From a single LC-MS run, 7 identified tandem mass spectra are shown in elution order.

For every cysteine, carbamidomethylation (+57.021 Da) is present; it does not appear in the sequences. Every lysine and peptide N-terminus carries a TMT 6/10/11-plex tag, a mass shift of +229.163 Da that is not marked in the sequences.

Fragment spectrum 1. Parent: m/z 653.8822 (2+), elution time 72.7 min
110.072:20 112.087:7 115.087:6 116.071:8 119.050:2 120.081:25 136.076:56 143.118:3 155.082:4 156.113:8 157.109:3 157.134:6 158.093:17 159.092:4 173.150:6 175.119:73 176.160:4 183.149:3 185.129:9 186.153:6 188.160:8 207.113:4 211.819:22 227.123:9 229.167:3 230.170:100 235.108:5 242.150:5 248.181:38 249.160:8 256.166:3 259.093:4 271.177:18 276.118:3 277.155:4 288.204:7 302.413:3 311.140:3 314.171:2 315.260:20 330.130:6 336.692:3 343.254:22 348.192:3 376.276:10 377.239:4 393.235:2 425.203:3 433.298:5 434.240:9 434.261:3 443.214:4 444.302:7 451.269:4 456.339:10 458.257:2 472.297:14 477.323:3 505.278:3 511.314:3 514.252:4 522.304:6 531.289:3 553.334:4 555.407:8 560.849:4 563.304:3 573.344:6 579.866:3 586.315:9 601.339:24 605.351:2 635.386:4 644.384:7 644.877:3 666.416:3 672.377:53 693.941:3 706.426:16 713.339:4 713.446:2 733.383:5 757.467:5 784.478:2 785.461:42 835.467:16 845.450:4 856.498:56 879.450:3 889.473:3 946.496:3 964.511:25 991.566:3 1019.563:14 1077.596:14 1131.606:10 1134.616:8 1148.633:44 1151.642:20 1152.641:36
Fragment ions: 175.119 is y1 +R, 288.204 is y2 +L, 451.269 is y3 +Y, 522.304 is y4 +A, 635.386 is y5 +I, 706.426 is y6 +A, 835.467 is y7 +E, 964.511 is y8 +E, 343.254 is b1 +I, 472.297 is b2 +E, 601.339 is b3 +E, 672.377 is b4 +A, 785.461 is b5 +I, 856.498 is b6 +A, 1019.563 is b7 +Y, 157.109 is y1-H2O, 158.093 is y1-NH3, 271.177 is y2-NH3, 434.240 is y3-NH3, 505.278 is y4-NH3, 946.496 is y8-H2O, 315.260 is a1, 444.302 is a2, 573.344 is a3, 644.384 is a4, 757.467 is a5, 991.566 is a7, 644.877 is p-H2O++, 157.134 is int AI-CO, 185.129 is int AI, 207.113 is int AY-CO, 235.108 is int AY, 249.160 is int YL-CO, 256.166 is int AIA, 259.093 is int EE, 277.155 is int YL, 314.171 is int EAI, 330.130 is int EEA, 348.192 is int IAY, 443.214 is int EEAI, 112.087 is imm R-NH3, 136.076 is imm Y, 230.170 is cleaved tag
First choice: IEEAIAYLR
Estimated confidence: secure
Chemical formula: C57[13C]4H100N13[15N]O17; Monoisotopic mass: 1305.7495 Da; Cleavages seen: 8 of 8; Protein: NIL domain-containing protein (Synpcc7942_0917, Q31PS2); Protein's organism: Synechococcus elongatus; Measured neutral mass: 1305.750 Da; Stretches of unproven order: none

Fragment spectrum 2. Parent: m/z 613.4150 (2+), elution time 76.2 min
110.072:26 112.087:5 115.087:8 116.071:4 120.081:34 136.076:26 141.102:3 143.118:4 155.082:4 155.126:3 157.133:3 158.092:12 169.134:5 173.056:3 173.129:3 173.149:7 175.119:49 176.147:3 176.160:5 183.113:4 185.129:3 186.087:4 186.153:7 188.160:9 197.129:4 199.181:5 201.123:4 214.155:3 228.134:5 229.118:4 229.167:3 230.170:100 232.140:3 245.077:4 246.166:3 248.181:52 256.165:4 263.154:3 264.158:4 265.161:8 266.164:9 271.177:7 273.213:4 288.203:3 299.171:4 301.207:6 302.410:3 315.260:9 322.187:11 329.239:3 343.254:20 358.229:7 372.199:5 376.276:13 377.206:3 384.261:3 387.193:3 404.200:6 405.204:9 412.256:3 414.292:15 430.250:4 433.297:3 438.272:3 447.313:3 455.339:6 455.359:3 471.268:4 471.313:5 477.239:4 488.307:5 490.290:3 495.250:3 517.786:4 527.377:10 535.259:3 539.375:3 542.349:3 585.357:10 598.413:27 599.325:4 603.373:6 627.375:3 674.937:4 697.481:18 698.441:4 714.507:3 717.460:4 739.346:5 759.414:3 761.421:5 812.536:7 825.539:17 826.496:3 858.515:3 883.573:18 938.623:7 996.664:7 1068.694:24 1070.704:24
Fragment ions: 175.119 is y1 +R, 288.203 is y2 +I, 812.536 is y7, 883.573 is y8 +A, 343.254 is b1 +L, 414.292 is b2 +A, 527.377 is b3 +L, 598.413 is b4 +A, 697.481 is b5 +V, 825.539 is b6 +Q, 938.623 is b7 +L, 158.092 is y1-NH3, 271.177 is y2-NH3, 384.261 is y3-NH3, 315.260 is a1, 256.165 is int ALA, 299.171 is int AVQ, 412.256 is int LAVQ, 112.087 is imm R-NH3, 230.170 is cleaved tag
First choice: LALAVQLIR
Estimated confidence: secure
Chemical formula: C54[13C]4H105N14[15N]O13; Monoisotopic mass: 1224.8121 Da; Cleavages seen: 8 of 8; Measured neutral mass: 1224.815 Da; Stretches of unproven order: none

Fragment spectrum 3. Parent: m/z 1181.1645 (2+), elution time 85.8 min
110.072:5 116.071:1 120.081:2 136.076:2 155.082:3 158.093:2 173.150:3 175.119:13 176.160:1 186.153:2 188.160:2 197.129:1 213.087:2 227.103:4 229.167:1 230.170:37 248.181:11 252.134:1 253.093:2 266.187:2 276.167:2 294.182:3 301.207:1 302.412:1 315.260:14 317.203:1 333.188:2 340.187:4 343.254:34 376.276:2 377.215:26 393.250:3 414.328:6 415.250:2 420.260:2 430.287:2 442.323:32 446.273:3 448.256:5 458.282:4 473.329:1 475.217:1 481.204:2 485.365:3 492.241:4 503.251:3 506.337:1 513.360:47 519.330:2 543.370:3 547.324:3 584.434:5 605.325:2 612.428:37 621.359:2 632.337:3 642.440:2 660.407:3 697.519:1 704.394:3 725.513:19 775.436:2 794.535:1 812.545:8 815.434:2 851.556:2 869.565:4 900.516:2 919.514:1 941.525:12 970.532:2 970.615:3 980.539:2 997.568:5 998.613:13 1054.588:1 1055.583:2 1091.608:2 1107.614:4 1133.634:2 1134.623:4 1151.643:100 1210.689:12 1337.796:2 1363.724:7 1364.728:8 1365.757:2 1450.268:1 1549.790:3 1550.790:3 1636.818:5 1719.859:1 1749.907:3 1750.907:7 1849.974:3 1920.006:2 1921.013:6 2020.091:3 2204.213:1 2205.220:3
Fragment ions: 175.119 is y1 +R, 276.167 is y2 +T, 377.215 is y3 +T, 492.241 is y4 +D, 605.325 is y5 +I, 704.394 is y6 +V, 900.516 is y8 +PV, 997.568 is y9 +P, 1054.588 is y10 +G, 1151.643 is y11 +P, 1363.724 is y13 +PD, 1549.790 is y15 +GE, 1636.818 is y16 +S, 1749.907 is y17 +L, 1920.006 is y19 +AV, 343.254 is b1 +L, 442.323 is b2 +V, 513.360 is b3 +A, 612.428 is b4 +V, 725.513 is b5 +L, 812.545 is b6 +S, 869.565 is b7 +G, 998.613 is b8 +E, 1210.689 is b10 +PD, 158.093 is y1-NH3, 475.217 is y4-NH3, 980.539 is y9-NH3, 1133.634 is y11-H2O, 1134.623 is y11-NH3, 794.535 is b6-H2O, 851.556 is b7-H2O, 315.260 is a1, 414.328 is a2, 485.365 is a3, 584.434 is a4, 697.519 is a5, 970.615 is a8, 155.082 is int PG, 197.129 is int PV, 213.087 is int PD, 227.103 is int EP, 252.134 is int PGP, 294.182 is int PPV, 393.250 is int PPVV, 448.256 is int PGPPV, 506.337 is int PPVVI, 547.324 is int PGPPVV, 621.359 is int PPVVID, 230.170 is cleaved tag, 1055.583 is y10 isotope, 1364.728 is y13 isotope, 1550.790 is y15 isotope, 1750.907 is y17 isotope
First choice: LVAVLSGEPDPGPPVVIDTTR
Estimated confidence: secure
Chemical formula: C103[13C]4H178N25[15N]O33; Monoisotopic mass: 2360.3154 Da; Cleavages seen: 18 of 20; Measured neutral mass: 2360.314 Da; Stretches of unproven order: P9-D10, P14-V15

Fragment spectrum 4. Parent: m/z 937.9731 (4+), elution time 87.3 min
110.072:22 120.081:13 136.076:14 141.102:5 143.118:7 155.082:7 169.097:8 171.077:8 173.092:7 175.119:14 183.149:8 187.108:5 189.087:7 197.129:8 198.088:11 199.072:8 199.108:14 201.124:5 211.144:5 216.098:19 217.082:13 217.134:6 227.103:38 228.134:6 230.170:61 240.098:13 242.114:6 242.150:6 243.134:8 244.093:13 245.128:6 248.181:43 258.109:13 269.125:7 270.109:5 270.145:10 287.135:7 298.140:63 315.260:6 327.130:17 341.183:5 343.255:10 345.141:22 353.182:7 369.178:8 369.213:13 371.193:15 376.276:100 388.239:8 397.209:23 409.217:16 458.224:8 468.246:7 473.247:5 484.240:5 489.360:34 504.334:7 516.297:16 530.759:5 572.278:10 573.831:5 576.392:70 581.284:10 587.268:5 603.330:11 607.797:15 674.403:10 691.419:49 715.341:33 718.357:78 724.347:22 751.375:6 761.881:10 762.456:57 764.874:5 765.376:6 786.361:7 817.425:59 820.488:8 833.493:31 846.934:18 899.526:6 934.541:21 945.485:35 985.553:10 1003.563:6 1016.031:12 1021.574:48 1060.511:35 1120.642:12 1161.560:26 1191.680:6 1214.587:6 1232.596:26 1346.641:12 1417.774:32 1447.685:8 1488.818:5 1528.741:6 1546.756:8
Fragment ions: 376.276 is y1 +K, 489.360 is y2 +L, 576.392 is y3 +S, 691.419 is y4 +D, 762.456 is y5 +A, 833.493 is y6 +A, 934.541 is y7 +T, 1021.574 is y8 +S, 1120.642 is y9 +V, 1191.680 is y10 +A, 1417.774 is y12 +PE, 1488.818 is y13 +A, 388.239 is b2 +SA, 516.297 is b3 +Q, 603.330 is b4 +S, 718.357 is b5 +D, 817.425 is b6 +V, 945.485 is b7 +Q, 1060.511 is b8 +D, 1161.560 is b9 +T, 1232.596 is b10 +A, 1346.641 is b11 +N, 1447.685 is b12 +T, 1546.756 is b13 +V, 1003.563 is y8-H2O, 1214.587 is b10-H2O, 1528.741 is b13-H2O, 141.102 is int AP-CO, 155.082 is int TA-H2O, 169.097 is int AP, 171.077 is int ST-H2O, 173.092 is int TA, 187.108 is int VS, 189.087 is int ST, 198.088 is int QS-H2O, 199.072 is int DT-H2O, 199.108 is int PE-CO, 201.124 is int TV, 216.098 is int QS, 217.082 is int DT, 227.103 is int PE, 228.134 is int VQ, 240.098 is int EQ-H2O, 242.150 is int QL, 243.134 is int LE, 244.093 is int QD, 258.109 is int EQ, 269.125 is int AQS-H2O, 287.135 is int AQS, 298.140 is int APE, 327.130 is int QDT-H2O, 345.141 is int QDT, 353.182 is int EQL-H2O, 369.178 is int APEA, 371.193 is int EQL, 397.209 is int PEAV, 458.224 is int SEQL, 484.240 is int PEAVS, 230.170 is cleaved tag
First choice: SAQSDVQDTANTVSEQLEQAPEAVSTAADSLK
Estimated confidence: secure
Chemical formula: C150[13C]8H260N40[15N]2O62; Monoisotopic mass: 3747.8692 Da; Cleavages seen: 24 of 31; Measured neutral mass: 3747.863 Da; Stretches of unproven order: S1-A2, S14-Q19, P21-E22

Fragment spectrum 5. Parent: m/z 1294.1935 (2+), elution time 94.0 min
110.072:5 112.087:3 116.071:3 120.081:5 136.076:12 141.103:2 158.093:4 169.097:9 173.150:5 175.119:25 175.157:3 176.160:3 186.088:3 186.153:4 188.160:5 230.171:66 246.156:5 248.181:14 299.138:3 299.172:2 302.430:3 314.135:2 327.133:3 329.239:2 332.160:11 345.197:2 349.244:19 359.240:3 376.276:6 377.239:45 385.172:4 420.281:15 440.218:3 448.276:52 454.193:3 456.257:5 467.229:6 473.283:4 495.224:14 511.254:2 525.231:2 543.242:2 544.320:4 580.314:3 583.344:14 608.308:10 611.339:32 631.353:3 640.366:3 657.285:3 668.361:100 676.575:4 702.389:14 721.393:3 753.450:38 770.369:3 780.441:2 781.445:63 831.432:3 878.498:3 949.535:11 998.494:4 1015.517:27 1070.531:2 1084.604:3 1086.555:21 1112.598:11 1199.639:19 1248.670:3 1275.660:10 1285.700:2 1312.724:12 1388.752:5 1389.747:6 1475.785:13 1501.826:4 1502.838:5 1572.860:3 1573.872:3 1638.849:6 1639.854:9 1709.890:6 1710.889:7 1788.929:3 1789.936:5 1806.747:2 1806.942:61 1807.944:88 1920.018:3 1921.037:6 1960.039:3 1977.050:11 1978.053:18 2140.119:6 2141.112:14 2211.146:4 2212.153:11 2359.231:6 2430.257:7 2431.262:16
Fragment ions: 175.119 is y1 +R, 246.156 is y2 +A, 359.240 is y3 +L, 473.283 is y4 +N, 544.320 is y5 +A, 631.353 is y6 +S, 702.389 is y7 +A, 831.432 is y8 +E, 1015.517 is y10 +PS, 1086.555 is y11 +A, 1199.639 is y12 +I, 1312.724 is y13 +I, 1475.785 is y14 +Y, 1638.849 is y15 +Y, 1709.890 is y16 +A, 1806.942 is y17 +P, 1920.018 is y18 +L, 1977.050 is y19 +G, 2140.119 is y20 +Y, 2211.146 is y21 +A, 377.239 is b1 +F, 448.276 is b2 +A, 611.339 is b3 +Y, 668.361 is b4 +G, 781.445 is b5 +L, 878.498 is b6 +P, 949.535 is b7 +A, 1112.598 is b8 +Y, 1275.660 is b9 +Y, 1388.752 is b10 +I, 1501.826 is b11 +I, 1572.860 is b12 +A, 158.093 is y1-NH3, 456.257 is y4-NH3, 998.494 is y10-NH3, 1788.929 is y17-H2O, 349.244 is a1, 420.281 is a2, 583.344 is a3, 640.366 is a4, 753.450 is a5, 1084.604 is a8, 141.103 is int PA-CO, 169.097 is int PA, 186.088 is int AN, 299.138 is int YY-CO, 299.172 is int ANL, 314.135 is int PSE, 327.133 is int YY, 332.160 is int PAY, 385.172 is int APSE, 440.218 is int YYI, 495.224 is int PAYY, 511.254 is int AYYI, 543.242 is int PSEASA, 608.308 is int PAYYI, 721.393 is int PAYYII, 112.087 is imm R-NH3, 120.081 is imm F, 136.076 is imm Y, 230.171 is cleaved tag, 1389.747 is b10 isotope, 1502.838 is b11 isotope, 1573.872 is b12 isotope, 1639.854 is y15 isotope, 1710.889 is y16 isotope, 1789.936 is y17-H2O isotope, 1807.944 is y17 isotope, 1921.037 is y18 isotope, 1978.053 is y19 isotope, 2141.112 is y20 isotope
First choice: FAYGLPAYYIIAPSEASANLAR
Estimated confidence: secure
Chemical formula: C119[13C]4H184N27[15N]O33; Monoisotopic mass: 2586.3685 Da; Cleavages seen: 20 of 21; Measured neutral mass: 2586.372 Da; Stretches of unproven order: P13-S14

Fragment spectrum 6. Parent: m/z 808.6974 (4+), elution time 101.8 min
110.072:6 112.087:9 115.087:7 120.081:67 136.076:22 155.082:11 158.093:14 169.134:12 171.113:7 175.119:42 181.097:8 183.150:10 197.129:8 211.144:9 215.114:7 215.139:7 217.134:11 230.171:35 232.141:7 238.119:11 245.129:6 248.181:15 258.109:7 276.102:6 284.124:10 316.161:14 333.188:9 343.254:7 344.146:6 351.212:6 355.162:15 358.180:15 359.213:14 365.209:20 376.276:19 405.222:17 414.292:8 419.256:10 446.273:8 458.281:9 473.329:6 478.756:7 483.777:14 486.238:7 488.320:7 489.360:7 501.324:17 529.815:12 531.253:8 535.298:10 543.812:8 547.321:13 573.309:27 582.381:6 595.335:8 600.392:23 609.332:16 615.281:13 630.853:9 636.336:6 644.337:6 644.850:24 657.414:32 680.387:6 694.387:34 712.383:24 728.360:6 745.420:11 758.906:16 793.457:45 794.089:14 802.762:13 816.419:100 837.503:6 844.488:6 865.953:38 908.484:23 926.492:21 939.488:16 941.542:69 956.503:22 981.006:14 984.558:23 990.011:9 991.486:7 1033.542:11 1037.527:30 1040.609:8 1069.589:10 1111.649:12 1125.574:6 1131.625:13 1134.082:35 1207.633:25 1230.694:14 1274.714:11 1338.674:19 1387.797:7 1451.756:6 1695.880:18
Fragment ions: 175.119 is y1 +R, 488.320 is y4 +SLI, 745.420 is y6 +QE, 844.488 is y7 +V, 941.542 is y8 +P, 1040.609 is y9 +V, 1111.649 is y10 +A, 1274.714 is y11 +Y, 1387.797 is y12 +L, 343.254 is b1 +I, 414.292 is b2 +A, 501.324 is b3 +S, 600.392 is b4 +V, 657.414 is b5 +G, 984.558 is b8 +PTE, 1131.625 is b9 +F, 1230.694 is b10 +V, 158.093 is y1-NH3, 547.321 is y10-H2O++, 582.381 is b4-H2O, 837.503 is b7-H2O, 473.329 is a3, 358.180 is int PLM[+15.9949], 486.238 is int PLM[+15.9949]Q, 615.281 is int PLM[+15.9949]QE, 112.087 is imm R-NH3, 120.081 is imm F, 136.076 is imm Y, 230.171 is cleaved tag
First choice: IASVGPTEFVPLM[+15.9949]QELYAVPVQESLIR
Estimated confidence: secure
Chemical formula: C145[13C]4H240N33[15N]O43S; Monoisotopic mass: 3230.7464 Da; Cleavages seen: 17 of 26; Measured neutral mass: 3230.760 Da; Stretches of unproven order: P6-E8, P11-E15, Q22-E23, S24-I26
Likely interfering peptide: EVDRPFLMAVEDVFTITGR (3+, m/z 808.77): 232.141 is y2, 333.188 is y3, 446.273 is y4, 458.281 is b2, 573.309 is b3, 694.387 is y6, 793.457 is y7, 908.484 is y8, 1037.527 is y9, 1207.633 is y11, 1338.674 is y12, 1451.756 is y13, 1695.880 is y15

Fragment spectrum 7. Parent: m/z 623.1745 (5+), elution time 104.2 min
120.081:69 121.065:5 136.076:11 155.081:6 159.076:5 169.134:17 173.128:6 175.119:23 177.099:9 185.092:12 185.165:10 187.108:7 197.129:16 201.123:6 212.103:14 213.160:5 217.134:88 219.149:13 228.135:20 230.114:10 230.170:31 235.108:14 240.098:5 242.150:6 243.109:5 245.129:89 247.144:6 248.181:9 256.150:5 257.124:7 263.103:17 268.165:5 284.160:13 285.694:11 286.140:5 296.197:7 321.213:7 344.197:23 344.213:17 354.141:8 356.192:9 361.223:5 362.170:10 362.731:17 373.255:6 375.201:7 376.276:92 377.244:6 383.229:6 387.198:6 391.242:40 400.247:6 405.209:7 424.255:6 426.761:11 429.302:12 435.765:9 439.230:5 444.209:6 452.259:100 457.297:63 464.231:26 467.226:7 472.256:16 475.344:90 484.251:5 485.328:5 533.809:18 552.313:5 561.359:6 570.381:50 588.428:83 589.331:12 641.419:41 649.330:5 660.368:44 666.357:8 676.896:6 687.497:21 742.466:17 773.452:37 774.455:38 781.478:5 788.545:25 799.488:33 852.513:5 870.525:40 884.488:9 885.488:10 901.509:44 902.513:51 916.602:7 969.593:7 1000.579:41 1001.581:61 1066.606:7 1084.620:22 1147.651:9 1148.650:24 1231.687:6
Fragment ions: 376.276 is y1 +K, 475.344 is y2 +V, 588.428 is y3 +L, 687.497 is y4 +V, 788.545 is y5 +T, 916.602 is y6 +Q, 344.213 is b1 +N, 457.297 is b2 +I, 570.381 is b3 +L, 641.419 is b4 +A, 742.466 is b5 +T, 799.488 is b6 +G, 870.525 is b7 +A, 969.593 is b8 +V, 1084.620 is b9 +D, 1231.687 is b10 +F, 1148.650 is y19-NH3++, 781.478 is b6-H2O, 852.513 is b7-H2O, 1066.606 is b9-H2O, 429.302 is a2, 212.103 is int ATG-H2O, 228.135 is int GAV, 230.114 is int ATG, 284.160 is int VSP, 286.140 is int AVD, 296.197 is int PVV, 356.192 is int VQQ, 362.170 is int VDF, 383.229 is int VSPV, 424.255 is int PVVQ, 484.251 is int QQNL, 552.313 is int PVVQQ, 666.357 is int PVVQQN, 120.081 is imm F, 230.170 is cleaved tag
First choice: NILATGAVDFVSPVVQQNLQTVLVK
Estimated confidence: secure
Chemical formula: C136[13C]8H241N33[15N]2O40; Monoisotopic mass: 3110.8109 Da; Cleavages seen: 16 of 24; Protein: Secretion protein HlyD (Synpcc7942_2368, Q31KM1); Protein's organism: Synechococcus elongatus; Measured neutral mass: 3110.836 Da; Stretches of unproven order: V11-L19

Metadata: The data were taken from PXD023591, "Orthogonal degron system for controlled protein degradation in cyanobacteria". In terms of species, the sample is from Synechococcus elongatus PCC 7942 = FACHB-805. Sample details: strain: PCC 7942; method: TMT labelling, nanoLC-MS/MS Q Exactive HF-X, HCD DDA; mixed conditions: uninduced, 2 h induced, 4 h induced degron system (3 replicates each). The peptides result from digestion with trypsin.